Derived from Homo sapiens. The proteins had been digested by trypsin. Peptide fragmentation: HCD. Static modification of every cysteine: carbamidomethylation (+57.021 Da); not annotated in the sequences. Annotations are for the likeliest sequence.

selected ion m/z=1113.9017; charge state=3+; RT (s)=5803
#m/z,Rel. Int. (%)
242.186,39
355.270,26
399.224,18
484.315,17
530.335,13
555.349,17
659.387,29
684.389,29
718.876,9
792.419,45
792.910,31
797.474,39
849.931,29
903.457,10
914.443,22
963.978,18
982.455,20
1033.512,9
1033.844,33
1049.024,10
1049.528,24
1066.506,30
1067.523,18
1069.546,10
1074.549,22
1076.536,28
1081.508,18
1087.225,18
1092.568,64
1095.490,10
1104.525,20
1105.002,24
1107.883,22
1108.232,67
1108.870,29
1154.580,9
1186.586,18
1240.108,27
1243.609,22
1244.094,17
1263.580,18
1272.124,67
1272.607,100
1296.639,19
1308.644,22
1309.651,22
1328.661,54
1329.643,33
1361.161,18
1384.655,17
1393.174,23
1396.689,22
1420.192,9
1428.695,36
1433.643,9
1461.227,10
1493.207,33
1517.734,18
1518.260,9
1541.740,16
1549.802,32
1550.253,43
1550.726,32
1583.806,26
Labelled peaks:
  1108.232 parent-NH3(3+)
  1272.124 y21(2+)
  1092.568 parent-CH4SO(3+)
  1328.661 y22(2+)
  792.419 y12(2+)
  242.186 b2
  797.474 b7
  1428.695 y24(2+)
  1493.207 y25(2+)
  1033.844 y26(3+)+i
  1066.506 y8
  659.387 y5
  849.931 y13(2+)
  684.389 b6
  1240.108 y21-CH4SO(2+)
  355.270 b3
  1583.806 y12
  1049.528 y17(2+)+i
  1393.174 y23(2+)
  1396.689 b13-NH3
  1107.883 parent-H2O(3+)
  1243.609 y20(2+)
  1309.651 y10+i
  914.443 y14(2+)
  1308.644 y10
  1186.586 y19(2+)
  1263.580 y21-NH3(2+)
  399.224 GLVE internal
  963.978 y15(2+)
  555.349 b5
  1384.655 y23-NH3(2+)
  484.315 b4
  530.335 y4
  1049.024 y17(2+)
  903.457 y7
  1033.512 y26(3+)
  718.876 y11(2+)
  1420.192 y24-NH3(2+)
  1154.580 y19-CH4SO(2+)
Top hit: LKLEAELGNM(ox)QGLVEDFKNKYEDEINKR
Confidence in the match: secure, 99%
PTMs: oxidation on M10; Calculated monoisotopic mass: 3338.6817 Da; Explained intensity: 63%; Bond coverage: 19 of 27; Source protein: Keratin, type II cytoskeletal 8 (KRT8, P05787); Location: 159-186; Protein's organism: Homo sapiens; Observed mass: 3338.683 Da